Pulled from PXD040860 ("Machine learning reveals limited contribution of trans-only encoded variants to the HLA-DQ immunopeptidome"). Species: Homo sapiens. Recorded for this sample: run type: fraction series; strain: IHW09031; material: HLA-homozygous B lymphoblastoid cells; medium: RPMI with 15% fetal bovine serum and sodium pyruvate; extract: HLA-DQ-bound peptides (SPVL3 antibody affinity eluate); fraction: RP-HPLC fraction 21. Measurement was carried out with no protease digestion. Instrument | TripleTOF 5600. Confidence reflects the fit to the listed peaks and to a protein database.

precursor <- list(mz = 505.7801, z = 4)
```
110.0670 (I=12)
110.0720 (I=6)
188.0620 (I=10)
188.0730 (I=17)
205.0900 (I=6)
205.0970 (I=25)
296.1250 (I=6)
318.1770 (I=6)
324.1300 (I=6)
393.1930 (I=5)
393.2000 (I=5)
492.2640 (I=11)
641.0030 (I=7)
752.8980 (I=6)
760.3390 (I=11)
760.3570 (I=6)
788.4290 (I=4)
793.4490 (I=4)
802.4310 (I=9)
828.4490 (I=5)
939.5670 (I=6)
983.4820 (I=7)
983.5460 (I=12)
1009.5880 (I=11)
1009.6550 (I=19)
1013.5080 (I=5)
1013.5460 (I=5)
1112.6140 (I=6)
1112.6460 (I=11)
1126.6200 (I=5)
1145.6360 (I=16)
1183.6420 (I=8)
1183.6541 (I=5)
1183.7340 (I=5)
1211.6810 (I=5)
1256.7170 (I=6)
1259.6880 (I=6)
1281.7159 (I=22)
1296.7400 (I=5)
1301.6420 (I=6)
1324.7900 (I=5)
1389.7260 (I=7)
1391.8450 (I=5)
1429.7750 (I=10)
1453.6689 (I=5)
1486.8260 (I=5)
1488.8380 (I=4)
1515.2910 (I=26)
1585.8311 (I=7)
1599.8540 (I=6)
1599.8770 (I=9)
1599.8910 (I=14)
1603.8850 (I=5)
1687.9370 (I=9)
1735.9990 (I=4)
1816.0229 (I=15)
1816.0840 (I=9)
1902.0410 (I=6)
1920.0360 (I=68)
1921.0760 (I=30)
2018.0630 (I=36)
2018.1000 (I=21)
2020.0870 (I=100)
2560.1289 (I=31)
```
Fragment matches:
205.10	y1
318.18	y2
1259.69	y11
1429.78	y13
1599.89	y15
1921.08	y18
641.00	y18 3+
492.26	b5
1488.84	b15
1603.89	b16
802.43	b16 2+
1816.02	b18
828.45	y7-H2O
1585.83	b16-H2O
793.45	b16-H2O 2+
2020.09	prec
393.19	int PSHA
110.07	immonium H
Sequences that fit:
1. VPSHAVVARTVGGKEDVIW | 99%
PTMs: none
Precursor error: +0.6 ppm
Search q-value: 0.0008
Protein's organism: Bos taurus
Neutral mass: 2019.091 Da
Residues whose order the peaks leave open: P2-H4, V7-A8, R9-E15